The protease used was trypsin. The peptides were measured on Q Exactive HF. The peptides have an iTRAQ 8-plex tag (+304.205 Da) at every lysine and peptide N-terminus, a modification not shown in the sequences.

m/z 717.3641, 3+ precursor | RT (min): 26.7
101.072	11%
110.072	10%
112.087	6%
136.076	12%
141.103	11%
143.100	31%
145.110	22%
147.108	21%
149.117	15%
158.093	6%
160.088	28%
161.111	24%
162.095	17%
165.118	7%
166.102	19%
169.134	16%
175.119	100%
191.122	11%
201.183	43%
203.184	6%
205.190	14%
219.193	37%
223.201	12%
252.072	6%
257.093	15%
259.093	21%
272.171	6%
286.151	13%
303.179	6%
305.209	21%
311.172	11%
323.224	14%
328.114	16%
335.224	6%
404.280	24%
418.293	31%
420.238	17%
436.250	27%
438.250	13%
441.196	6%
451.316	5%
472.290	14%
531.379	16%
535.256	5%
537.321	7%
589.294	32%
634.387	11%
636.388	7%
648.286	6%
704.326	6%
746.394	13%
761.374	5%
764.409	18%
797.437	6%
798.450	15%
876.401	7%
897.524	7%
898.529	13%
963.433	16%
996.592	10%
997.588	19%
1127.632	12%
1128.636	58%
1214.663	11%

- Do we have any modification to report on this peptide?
  No, there is none to report.

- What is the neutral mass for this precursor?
  Using (m/z − 1.00728) × 3, the mass is 2149.070 Da.

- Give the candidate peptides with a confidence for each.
  * VSDGTPVNLSDLSEEQR: confident, 99%

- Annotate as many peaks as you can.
  y(1) (175.119), b(1) (404.280), cleaved tag (305.209), b(5) (764.409), y(8) (963.433), y(2)-17 (286.151), b(5)-18 (746.394), immonium Q (101.072), int. PVN (311.172), y(7) (876.401), y(5) (648.286), y(1)-17 (158.093), immonium R-17 (112.087), y(2) (303.179), y(6) (761.374)

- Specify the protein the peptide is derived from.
  Zinc finger piccolo-type domain-containing protein (A0A3Q1GDP8), residues 32 to 48.

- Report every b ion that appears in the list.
  b1 and b5.